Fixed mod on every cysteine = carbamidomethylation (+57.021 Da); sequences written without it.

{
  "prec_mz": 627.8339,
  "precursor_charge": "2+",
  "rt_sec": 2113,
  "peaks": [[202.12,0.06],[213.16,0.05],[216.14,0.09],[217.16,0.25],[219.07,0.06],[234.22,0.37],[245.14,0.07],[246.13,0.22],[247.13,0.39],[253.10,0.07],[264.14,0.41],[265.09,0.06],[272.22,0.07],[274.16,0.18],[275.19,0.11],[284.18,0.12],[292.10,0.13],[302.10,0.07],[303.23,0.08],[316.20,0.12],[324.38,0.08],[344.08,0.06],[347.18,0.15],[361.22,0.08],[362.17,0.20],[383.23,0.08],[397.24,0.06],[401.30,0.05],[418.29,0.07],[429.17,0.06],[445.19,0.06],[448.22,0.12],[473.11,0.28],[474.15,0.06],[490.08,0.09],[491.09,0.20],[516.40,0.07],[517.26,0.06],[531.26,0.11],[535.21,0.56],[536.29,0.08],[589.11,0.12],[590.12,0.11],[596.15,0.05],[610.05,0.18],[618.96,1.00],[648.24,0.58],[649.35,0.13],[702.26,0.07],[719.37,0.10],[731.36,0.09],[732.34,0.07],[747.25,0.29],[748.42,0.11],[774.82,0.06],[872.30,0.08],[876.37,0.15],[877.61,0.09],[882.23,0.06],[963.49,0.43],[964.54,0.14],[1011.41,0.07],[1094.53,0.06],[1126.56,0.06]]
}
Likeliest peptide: QYSEVISTLSK
Confidence: confident, 99%
Elemental formula: C55H91N13O20; Monoisotopic mass: 1253.6503 Da; Precursor mass error: +2.3 ppm; Explained intensity: 62%; Protein's organism: Bacillus subtilis; Order not shown by the fragments: S10-K11
What each peak is: 216.14 y(2)-H2O | 217.16 y(2)-NH3 | 234.22 y(2) | 264.14 a(2) | 274.16 b(2)-H2O | 292.10 b(2) | 347.18 y(3) | 361.22 b(3)-H2O | 362.17 b(3)-NH3 | 448.22 y(4) | 490.08 b(4)-H2O | 491.09 b(4)-NH3 | 535.21 y(5) | 536.29 y(5) isotope | 589.11 b(5)-H2O | 618.96 precursor-H2O 2+ | 648.24 y(6) | 649.35 y(6) isotope | 702.26 b(6)-H2O | 747.25 y(7) | 748.42 y(7) isotope | 876.37 y(8) | 963.49 y(9) | 964.54 y(9) isotope | 1126.56 y(10)

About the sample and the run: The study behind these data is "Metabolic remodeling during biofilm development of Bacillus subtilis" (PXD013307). Source species: Bacillus subtilis subsp. subtilis NCIB 3610 = ATCC 6051 = DSM 10. Sample details: strain: NCIB 3610; material: pellicle biofilm cells; time: 32 h. The digest was prepared with trypsin. Spectra were acquired by HCD fragmentation. Fragment tolerance: 0.5 m/z.